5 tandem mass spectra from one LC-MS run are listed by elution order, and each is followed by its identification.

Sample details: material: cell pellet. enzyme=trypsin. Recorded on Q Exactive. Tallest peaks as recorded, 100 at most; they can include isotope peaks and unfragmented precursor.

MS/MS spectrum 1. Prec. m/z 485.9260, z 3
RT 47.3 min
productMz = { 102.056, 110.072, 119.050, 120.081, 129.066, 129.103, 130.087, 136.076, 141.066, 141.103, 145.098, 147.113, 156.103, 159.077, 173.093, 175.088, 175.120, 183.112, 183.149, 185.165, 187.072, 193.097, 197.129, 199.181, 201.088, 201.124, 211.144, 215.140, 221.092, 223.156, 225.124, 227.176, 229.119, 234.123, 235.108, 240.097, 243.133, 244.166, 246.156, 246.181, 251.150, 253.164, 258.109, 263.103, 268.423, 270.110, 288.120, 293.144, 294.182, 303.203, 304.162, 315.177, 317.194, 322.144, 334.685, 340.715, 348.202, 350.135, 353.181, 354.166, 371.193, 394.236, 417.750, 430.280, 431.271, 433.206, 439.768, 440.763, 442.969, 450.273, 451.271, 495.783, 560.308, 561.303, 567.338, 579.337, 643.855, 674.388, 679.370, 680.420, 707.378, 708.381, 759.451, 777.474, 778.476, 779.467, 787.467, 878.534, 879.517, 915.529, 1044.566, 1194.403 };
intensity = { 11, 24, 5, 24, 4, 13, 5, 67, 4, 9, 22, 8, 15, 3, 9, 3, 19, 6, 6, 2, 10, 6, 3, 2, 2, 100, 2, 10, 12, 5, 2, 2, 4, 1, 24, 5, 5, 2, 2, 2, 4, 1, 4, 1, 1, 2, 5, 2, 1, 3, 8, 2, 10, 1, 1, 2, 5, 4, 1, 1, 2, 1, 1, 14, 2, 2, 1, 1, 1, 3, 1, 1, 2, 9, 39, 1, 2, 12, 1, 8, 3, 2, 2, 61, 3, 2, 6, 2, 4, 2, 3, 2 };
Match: DIYGETPLHIAAR
Probability correct: 0.99
Other candidates: none in contention
Labelled peaks: Imm-E (102.056), Imm-H (110.072), Imm-Y (136.076), internal GE-CO (159.077), y_1 (175.120), internal PL-CO (183.149), internal GE (187.072), internal YG-CO (193.097), a_2 (201.124), internal PL (211.144), internal YG (221.092), internal LH-CO (223.156), b_2 (229.119), y_2 (246.156), internal LH (251.150), internal GET-H2O (270.110), internal GET (288.120), y_3 (317.194), y_6^2 (340.715), internal PLH (348.202), internal YGE (350.135), y_4 (430.280), y_8^2 (439.768), y_5 (567.338), y_6 (680.420), y_7 (777.474), y_7 M+1 (778.476), y_8 (878.534)

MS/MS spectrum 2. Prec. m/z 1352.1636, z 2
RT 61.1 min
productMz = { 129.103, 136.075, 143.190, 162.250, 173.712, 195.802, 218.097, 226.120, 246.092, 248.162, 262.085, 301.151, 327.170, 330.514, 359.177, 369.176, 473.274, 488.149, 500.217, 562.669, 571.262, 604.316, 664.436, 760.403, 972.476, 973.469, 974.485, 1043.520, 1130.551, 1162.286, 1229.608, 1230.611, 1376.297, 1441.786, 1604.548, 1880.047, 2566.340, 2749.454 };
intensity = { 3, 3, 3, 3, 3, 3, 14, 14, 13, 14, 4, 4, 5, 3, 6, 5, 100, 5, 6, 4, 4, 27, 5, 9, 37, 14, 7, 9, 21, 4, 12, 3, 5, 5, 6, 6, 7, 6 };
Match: NMITGAAQM[Oxidation]DGGVLVVSAPDGVMPQTK
Probability correct: 0.90
Other candidates: none in contention
Labelled peaks: y_1-H2O (129.103), a_2 (218.097), internal PQ (226.120), b_2 (246.092), y_2 (248.162), internal TGAA (301.151), internal PQT (327.170), b_3 (359.177), internal PDGV (369.176), y_4 (473.274), b_5-NH3 (500.217), b_6-NH3 (571.262), y_5 (604.316), y_7 (760.403), y_9 (972.476), y_10 (1043.520), y_11 (1130.551), y_12 (1229.608), y_12 M+1 (1230.611), y_14 (1441.786)

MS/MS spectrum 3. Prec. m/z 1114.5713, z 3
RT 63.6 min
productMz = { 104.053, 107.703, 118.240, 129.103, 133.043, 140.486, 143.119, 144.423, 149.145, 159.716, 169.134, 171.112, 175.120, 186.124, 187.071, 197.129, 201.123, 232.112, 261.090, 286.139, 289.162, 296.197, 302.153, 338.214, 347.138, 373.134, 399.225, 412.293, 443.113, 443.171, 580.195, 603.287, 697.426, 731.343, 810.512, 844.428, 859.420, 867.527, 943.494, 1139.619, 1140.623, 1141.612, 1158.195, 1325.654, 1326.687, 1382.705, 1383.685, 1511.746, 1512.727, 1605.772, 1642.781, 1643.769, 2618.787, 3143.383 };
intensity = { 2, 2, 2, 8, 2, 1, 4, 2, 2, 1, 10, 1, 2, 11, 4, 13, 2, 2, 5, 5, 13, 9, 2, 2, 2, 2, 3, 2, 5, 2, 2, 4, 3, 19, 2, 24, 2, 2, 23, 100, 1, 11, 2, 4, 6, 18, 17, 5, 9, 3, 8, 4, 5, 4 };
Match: GKIIGIDLGTTNSC[Carbamidomethyl]VAVMEGGEPVVIQNAEGGR
Probability correct: 0.90
Other candidates: none in contention
Labelled peaks: Imm-M (104.053), Imm-C(cam) (133.043), internal IG-CO (143.119), internal PV-CO (169.134), internal IG (171.112), y_1 (175.120), b_2 (186.124), internal EG (187.071), internal PV (197.129), internal ME (261.090), internal GID (286.139), y_3 (289.162), internal PVV (296.197), internal AVM (302.153), internal SC[Carbamidomethyl]V (347.138), internal EGGE (373.134), internal IGID (399.225), b_4 (412.293), y_6 (603.287), b_7 (697.426), y_7 (731.343), b_8 (810.512), y_8 (844.428), b_9 (867.527), y_9 (943.494), y_11 (1139.619), y_11 M+1 (1140.623), y_14 (1382.705), y_15 (1511.746), y_16 (1642.781)

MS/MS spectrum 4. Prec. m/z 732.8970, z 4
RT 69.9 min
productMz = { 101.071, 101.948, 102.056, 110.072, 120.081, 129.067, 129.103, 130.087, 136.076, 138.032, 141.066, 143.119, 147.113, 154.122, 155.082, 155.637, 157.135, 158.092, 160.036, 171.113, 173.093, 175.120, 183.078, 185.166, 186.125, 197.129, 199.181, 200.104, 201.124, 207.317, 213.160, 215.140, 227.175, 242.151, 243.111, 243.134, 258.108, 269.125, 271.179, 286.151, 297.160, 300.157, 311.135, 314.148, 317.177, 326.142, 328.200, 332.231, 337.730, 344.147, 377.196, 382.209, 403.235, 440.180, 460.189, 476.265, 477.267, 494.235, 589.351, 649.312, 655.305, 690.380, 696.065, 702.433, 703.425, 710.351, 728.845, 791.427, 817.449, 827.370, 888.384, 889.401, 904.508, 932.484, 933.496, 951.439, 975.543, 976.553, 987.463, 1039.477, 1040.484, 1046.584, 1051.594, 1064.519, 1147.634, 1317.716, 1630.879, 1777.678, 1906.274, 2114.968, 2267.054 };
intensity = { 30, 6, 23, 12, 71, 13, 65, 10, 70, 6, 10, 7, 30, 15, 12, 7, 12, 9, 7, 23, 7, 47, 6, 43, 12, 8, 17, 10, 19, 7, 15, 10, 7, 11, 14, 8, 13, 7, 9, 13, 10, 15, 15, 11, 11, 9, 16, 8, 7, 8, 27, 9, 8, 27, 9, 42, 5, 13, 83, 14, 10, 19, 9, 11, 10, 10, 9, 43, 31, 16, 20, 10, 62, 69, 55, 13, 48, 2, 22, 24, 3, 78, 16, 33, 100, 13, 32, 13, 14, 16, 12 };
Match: EAQELTTDVVVIGAGGAGLTAAITAASEGKK
Probability correct: 0.90
Other candidates: none in contention
Labelled peaks: Imm-Q (101.071), a_1 (102.056), y_1-H2O (129.103), y_1-NH3 (130.087), y_1 (147.113), a_2 (173.093), b_2-H2O (183.078), internal IGA (242.151), internal GAGG (243.111), b_3-H2O (311.135), y_3 (332.231), b_4-H2O (440.180), y_7 (690.380), y_8 (791.427), b_8 (888.384), y_9 (904.508), y_10 (975.543), y_10 M+1 (976.553), b_9 (987.463), y_11 (1046.584), y_12 (1147.634), y_19 (1630.879)
Likely co-fragmented peptide: KIEYDFENNIDDIIVMAR/3 at m/z 733.37, with y_1 (175.120), y_3 (377.196), y_4 (476.265), y_5 (589.351), y_6 (702.433), y_8 (932.484), b_8 (1039.477)

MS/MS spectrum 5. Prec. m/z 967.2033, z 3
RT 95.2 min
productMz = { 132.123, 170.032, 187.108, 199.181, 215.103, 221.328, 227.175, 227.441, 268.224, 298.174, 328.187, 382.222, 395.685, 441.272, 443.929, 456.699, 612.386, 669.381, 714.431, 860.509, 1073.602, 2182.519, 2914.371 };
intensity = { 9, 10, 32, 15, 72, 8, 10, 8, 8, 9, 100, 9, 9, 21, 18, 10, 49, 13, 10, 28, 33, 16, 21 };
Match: DVLLLDVTPLSLGIETM[Oxidation]GGVFTPLINR
Probability correct: 0.90
Other candidates: none in contention
Labelled peaks: a_2 (187.108), internal LL-CO (199.181), b_2 (215.103), internal LL (227.175), internal VTP (298.174), b_3 (328.187), b_4 (441.272), y_5 (612.386), b_6 (669.381), y_7 (860.509), y_10 (1073.602)